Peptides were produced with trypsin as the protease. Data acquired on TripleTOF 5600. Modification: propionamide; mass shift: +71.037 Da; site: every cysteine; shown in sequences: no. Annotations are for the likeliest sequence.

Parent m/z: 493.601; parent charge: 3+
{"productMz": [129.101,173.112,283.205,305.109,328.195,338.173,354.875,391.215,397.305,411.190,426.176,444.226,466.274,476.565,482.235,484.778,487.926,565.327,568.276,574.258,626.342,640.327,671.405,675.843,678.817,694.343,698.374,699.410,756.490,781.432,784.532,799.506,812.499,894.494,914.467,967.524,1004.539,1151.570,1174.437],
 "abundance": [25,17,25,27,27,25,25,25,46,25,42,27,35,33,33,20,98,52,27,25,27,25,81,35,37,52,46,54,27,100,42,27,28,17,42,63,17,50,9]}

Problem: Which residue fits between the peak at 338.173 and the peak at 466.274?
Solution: Delta = 128.101; match: lysine (K) (residue mass 128.095).

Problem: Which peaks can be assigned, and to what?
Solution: 338.173: y2 +YR, 466.274: y3 +K, 781.432: y6 +SEV, 391.215: y6²⁺, 894.494: y7 +L, 640.327: y10²⁺ +QEQ, 675.843: y11²⁺ +A, 328.195: b3 +KAQ, 698.374: b6 +EQL, 914.467: b8 +SE, 1004.539: y8-H2O, 568.276: b5-NH3, 487.926: p-NH3³⁺

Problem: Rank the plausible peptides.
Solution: KAQEQLSEVKYR
Confidence in the match: 0.99

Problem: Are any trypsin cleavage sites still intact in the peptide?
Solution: 2 skipped, after K1 and K10.

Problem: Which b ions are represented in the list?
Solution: b3, b6 and b8.

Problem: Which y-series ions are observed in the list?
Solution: y2, y3, y6, y7, y10 and y11.

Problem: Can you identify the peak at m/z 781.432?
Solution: The peak at m/z 781.432 is y6: the last 6 residues (SEVKYR), charge 1+.